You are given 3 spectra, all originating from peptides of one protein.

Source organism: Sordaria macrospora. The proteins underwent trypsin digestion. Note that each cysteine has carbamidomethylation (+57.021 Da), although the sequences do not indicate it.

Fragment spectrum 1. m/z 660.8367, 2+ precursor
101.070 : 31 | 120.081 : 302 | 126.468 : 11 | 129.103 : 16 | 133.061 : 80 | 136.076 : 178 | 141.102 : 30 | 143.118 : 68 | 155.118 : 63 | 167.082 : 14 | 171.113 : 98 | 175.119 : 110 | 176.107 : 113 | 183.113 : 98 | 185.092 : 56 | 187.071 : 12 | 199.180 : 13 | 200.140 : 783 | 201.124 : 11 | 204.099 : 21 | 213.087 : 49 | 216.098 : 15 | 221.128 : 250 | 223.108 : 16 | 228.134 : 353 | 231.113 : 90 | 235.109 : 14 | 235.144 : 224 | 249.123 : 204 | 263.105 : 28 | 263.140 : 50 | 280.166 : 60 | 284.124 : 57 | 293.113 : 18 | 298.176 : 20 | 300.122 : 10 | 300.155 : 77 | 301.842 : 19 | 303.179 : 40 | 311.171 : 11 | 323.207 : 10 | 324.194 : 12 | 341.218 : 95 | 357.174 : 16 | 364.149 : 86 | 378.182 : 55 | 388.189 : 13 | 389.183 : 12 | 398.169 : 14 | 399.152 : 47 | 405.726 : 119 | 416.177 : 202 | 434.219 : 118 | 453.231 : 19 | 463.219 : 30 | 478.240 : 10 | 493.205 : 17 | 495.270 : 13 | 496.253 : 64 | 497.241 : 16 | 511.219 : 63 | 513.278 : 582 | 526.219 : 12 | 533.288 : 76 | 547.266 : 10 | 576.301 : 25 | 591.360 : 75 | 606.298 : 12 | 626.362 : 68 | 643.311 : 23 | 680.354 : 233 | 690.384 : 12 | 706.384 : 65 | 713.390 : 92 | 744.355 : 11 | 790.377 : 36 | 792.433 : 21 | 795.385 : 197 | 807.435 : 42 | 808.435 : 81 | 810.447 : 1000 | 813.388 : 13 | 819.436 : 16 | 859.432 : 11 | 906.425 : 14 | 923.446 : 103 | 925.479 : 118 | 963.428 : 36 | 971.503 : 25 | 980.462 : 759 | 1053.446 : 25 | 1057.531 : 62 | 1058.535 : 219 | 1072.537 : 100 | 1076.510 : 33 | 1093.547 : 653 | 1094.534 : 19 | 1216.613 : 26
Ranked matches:
1) NILGQDFVMQR, high, 90%
2) FTFDPSLPPGSR, very low, 5%
What each peak is (top candidate): 101.070 [Imm-Q] | 120.081 [Imm-F] | 175.119 [y1] | 200.140 [a2] | 228.134 [b2] | 235.109 [int. DF-CO] | 263.105 [int. DF] | 303.179 [y2] | 323.207 [b3-H2O] | 324.194 [b3-NH3] | 341.218 [b3] | 378.182 [int. FVM] | 434.219 [y3] | 533.288 [y4] | 680.354 [y5] | 795.385 [y6] | 923.446 [y7] | 963.428 [y8-NH3] | 980.462 [y8] | 1076.510 [y9-NH3] | 1093.547 [y9]
Another precursor seems to contribute: AVEYILSQPDAN, charge 2, m/z 660.33; its peaks: 133.061 [y1] | 171.113 [b2] | 204.099 [y2] | 300.155 [b3] | 416.177 [y4] | 463.219 [b4] | 576.301 [b5] | 744.355 [y7]

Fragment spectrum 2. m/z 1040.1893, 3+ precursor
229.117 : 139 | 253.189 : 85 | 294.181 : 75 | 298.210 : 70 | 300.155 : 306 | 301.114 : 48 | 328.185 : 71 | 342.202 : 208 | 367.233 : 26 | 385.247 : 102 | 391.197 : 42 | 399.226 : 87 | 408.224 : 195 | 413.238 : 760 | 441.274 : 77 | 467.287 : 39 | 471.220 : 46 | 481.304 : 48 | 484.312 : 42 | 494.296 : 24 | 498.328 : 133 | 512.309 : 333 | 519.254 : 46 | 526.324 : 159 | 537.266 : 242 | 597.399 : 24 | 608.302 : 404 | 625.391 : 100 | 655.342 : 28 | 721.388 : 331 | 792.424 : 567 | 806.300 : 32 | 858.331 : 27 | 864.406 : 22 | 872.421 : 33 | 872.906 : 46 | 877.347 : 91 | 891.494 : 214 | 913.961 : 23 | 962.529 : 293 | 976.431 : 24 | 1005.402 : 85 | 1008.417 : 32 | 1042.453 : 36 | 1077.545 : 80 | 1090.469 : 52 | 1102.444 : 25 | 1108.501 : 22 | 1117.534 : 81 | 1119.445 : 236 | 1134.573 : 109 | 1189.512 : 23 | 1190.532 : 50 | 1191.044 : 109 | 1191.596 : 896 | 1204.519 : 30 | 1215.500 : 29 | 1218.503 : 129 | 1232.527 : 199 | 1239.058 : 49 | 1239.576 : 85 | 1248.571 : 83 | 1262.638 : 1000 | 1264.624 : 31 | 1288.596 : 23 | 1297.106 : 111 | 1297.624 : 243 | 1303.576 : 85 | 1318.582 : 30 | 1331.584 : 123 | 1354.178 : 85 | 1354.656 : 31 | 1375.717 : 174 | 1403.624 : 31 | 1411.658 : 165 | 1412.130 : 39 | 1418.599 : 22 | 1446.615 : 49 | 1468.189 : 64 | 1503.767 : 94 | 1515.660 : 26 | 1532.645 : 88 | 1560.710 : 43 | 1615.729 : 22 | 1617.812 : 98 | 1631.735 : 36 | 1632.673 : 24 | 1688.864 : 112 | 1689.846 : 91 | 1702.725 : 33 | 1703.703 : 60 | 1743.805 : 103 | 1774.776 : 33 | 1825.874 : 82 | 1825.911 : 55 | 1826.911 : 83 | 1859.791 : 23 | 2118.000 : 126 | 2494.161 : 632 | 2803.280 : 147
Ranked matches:
1) IALDLVNFDYEHANQIAGGDAVALAENFK, very high, 99%
What each peak is: 229.117 [int. LD] | 294.181 [y2] | 298.210 [b3] | 300.155 [int. ALD] | 301.114 [int. AGGD] | 328.185 [int. DLV] | 342.202 [int. LDL] | 385.247 [a4] | 391.197 [y3-NH3] | 408.224 [y3] | 413.238 [b4] | 498.328 [a5] | 519.254 [y4-H2O] | 526.324 [b5] | 537.266 [y4] | 597.399 [a6] | 608.302 [y5] | 625.391 [b6] | 721.388 [y6] | 792.424 [y7] | 872.421 [b15++] | 891.494 [y8] | 962.529 [y9] | 1077.545 [y10] | 1108.501 [y21-NH3++] | 1117.534 [y11-NH3] | 1134.573 [y11] | 1191.596 [y12] | 1239.058 [y23-NH3++] | 1262.638 [y13] | 1288.596 [y24-NH3++] | 1297.106 [y24++] | 1375.717 [y14] | 1503.767 [y15] | 1617.812 [y16] | 1688.864 [y17] | 1743.805 [b15] | 1825.911 [y18] | 1826.911 [y18 M+1] | 2118.000 [y20] | 2494.161 [y23] | 2803.280 [y26-H2O]

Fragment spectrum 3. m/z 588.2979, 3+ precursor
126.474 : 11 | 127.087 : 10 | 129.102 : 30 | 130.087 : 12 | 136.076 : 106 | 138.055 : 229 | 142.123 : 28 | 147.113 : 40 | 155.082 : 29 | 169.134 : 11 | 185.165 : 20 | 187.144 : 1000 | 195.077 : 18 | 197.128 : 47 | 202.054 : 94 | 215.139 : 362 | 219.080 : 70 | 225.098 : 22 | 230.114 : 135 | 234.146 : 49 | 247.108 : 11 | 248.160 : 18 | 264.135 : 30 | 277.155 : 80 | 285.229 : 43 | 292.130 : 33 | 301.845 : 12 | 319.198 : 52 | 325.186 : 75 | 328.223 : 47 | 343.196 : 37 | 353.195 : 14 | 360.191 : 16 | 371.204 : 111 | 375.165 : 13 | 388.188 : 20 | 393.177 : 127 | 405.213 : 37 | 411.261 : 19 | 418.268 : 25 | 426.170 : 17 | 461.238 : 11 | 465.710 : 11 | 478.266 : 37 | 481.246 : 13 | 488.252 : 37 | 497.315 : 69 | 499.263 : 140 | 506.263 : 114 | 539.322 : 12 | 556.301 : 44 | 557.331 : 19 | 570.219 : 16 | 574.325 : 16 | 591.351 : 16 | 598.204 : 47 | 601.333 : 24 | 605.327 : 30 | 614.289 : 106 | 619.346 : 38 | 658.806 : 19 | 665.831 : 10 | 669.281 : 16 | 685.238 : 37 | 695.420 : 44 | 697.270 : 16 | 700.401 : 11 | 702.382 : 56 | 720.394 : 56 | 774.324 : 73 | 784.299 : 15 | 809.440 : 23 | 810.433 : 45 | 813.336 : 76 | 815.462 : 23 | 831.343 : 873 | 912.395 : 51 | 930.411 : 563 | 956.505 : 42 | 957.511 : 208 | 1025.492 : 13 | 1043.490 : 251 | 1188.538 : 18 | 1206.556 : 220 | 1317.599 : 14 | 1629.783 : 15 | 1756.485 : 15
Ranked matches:
1) TLLTQYLVGCDGAHSK, very high, 99%
What each peak is: 129.102 [y1-H2O] | 130.087 [y1-NH3] | 136.076 [Imm-Y] | 147.113 [y1] | 187.144 [a2] | 197.128 [b2-H2O] | 215.139 [b2] | 225.098 [int. HS] | 230.114 [int. TQ] | 234.146 [y2] | 264.135 [int. QY-CO] | 277.155 [int. YL] | 292.130 [int. QY] | 325.186 [int. LTQ-H2O] | 328.223 [b3] | 343.196 [int. LTQ] | 353.195 [y3-H2O] | 371.204 [y3] | 375.165 [int. TQY-H2O] | 393.177 [int. TQY] | 405.213 [int. QYL] | 411.261 [b4-H2O] | 465.710 [y9++] | 499.263 [y5] | 506.263 [int. LTQY] | 539.322 [b5-H2O] | 557.331 [b5] | 614.289 [y6] | 658.806 [y12-H2O++] | 702.382 [b6-H2O] | 720.394 [b6] | 774.324 [y7] | 813.336 [y8-H2O] | 815.462 [b7-H2O] | 831.343 [y8] | 912.395 [y9-H2O] | 930.411 [y9] | 1025.492 [y10-H2O] | 1043.490 [y10] | 1188.538 [y11-H2O] | 1206.556 [y11] | 1317.599 [y12-NH3]
Another precursor seems to contribute: AM[Oxidation]FDYLVATK, charge 2, m/z 587.79; its peaks: 219.080 [b2] | 248.160 [y2] | 319.198 [y3] | 418.268 [y4] | 809.440 [y7] | 956.505 [y8]

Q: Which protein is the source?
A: Phenol 2-monooxygenase (SMACR_00407, A0A8S8ZWK0).

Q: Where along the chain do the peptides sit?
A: TLLTQYLVGCDGAHSK (166-181), NILGQDFVMQR (253-263), IALDLVNFDYEHANQIAGGDAVALAENFK (356-384).

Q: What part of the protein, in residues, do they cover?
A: 56 of 620 amino acid residues (9%).